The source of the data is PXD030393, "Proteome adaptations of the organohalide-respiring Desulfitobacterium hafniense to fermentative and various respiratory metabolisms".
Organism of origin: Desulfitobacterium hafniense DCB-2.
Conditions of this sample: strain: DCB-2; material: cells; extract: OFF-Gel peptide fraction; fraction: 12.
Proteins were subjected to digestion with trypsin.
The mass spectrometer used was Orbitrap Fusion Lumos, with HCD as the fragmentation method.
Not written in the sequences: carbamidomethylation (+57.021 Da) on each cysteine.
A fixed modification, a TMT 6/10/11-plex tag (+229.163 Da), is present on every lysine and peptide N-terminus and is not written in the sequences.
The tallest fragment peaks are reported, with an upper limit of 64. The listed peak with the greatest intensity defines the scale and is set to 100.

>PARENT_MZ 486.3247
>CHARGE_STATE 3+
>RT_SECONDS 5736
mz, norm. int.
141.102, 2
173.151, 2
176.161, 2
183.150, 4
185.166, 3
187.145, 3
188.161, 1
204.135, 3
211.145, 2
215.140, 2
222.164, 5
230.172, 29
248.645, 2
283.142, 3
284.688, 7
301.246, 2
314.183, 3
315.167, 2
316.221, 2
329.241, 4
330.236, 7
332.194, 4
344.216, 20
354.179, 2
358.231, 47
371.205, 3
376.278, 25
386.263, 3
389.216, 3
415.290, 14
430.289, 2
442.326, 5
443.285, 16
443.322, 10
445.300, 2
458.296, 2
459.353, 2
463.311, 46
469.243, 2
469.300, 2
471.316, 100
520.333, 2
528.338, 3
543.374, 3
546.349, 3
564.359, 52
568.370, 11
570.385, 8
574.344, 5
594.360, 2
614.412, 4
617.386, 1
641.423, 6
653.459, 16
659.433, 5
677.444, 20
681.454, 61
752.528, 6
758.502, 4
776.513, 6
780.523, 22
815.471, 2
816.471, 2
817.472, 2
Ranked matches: {"QIPIVLTSK": 0.99}
Modified residues: only the fixed ones
Calculated mass: 1455.9430 Da
Precursor mass error: +6.3 ppm
Share of listed intensity explained: 75%
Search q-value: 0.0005
Observed mass: 1455.952 Da
Identified fragments:
471.32	b2
681.45	b4
564.36	y3
358.23	b1
463.31	y2
230.17	intact tag
376.28	y1
780.52	b5
677.44	y4
653.46	a4
568.37	b3
443.32	a2
330.24	a1
752.53	a5
776.51	y5
659.43	y4-H2O
183.15	internal IP-CO
758.50	y5-H2O
187.15	internal LT-CO
546.35	y3-H2O
445.30	y6(2+)
211.15	internal IP
215.14	internal LT